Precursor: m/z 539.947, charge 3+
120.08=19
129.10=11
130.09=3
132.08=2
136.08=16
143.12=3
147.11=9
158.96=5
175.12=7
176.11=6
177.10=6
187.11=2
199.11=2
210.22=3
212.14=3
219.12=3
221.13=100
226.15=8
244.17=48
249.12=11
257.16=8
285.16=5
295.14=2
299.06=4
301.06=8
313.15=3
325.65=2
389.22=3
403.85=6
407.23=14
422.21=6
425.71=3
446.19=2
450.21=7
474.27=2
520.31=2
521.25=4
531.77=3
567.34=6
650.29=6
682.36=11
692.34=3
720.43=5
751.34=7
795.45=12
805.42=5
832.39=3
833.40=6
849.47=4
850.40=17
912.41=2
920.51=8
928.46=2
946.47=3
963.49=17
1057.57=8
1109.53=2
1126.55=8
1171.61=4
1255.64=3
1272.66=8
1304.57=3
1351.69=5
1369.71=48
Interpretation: TFPTNHAETVIYPK, confident
Modifications: none | Chemical formula: C75H112N18O22 | Calculated monoisotopic mass: 1616.8199 Da | Intensity explained: 64% | Bond coverage: 11 of 13 | From protein: Putative Rieske 2Fe-2S domain cytochrome b6-f complex iron-sulfur subunit (petC, A0A2K5AP26) | Location: 65-78 | Stretches of unproven order: T1-F2, T9-V10
What each peak is: 120.08 Imm-F, 129.10 y1-H2O+, 130.09 y1-NH3+, 136.08 Imm-Y, 147.11 y1+, 199.11 int(PT), 221.13 a2+, 226.15 y2-H2O+, 244.17 y2+, 249.12 b2+, 295.14 int(PTN-H2O), 313.15 int(PTN), 407.23 y3+, 450.21 int(PTNH), 520.31 y4+, 521.25 int(PTNHA), 650.29 int(PTNHAE), 720.43 y6+, 849.47 y7+, 920.51 y8+, 1057.57 y9+, 1171.61 y10+, 1255.64 y11-NH3+, 1272.66 y11+, 1351.69 y12-H2O+, 1369.71 y12+

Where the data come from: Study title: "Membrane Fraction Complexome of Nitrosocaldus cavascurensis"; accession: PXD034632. Sample source (organism): Candidatus Nitrosocaldus cavascurensis. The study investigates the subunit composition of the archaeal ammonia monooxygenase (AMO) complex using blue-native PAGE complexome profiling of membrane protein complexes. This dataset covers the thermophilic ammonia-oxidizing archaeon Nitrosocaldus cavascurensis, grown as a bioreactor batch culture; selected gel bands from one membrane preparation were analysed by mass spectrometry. Experimental condition: material: cell membrane fraction; medium: freshwater medium with 1 mM ammonium chloride and 1 mM pyruvate; setting: bioreactor batch culture at 68 °C, pH 7.0; extract: n-dodecyl-beta-D-maltoside solubilized membrane proteins, blue-native PAGE gel bands. Digested with trypsin. Instrument | Q Exactive HF. Note that fragments of known charge are reported as if singly charged.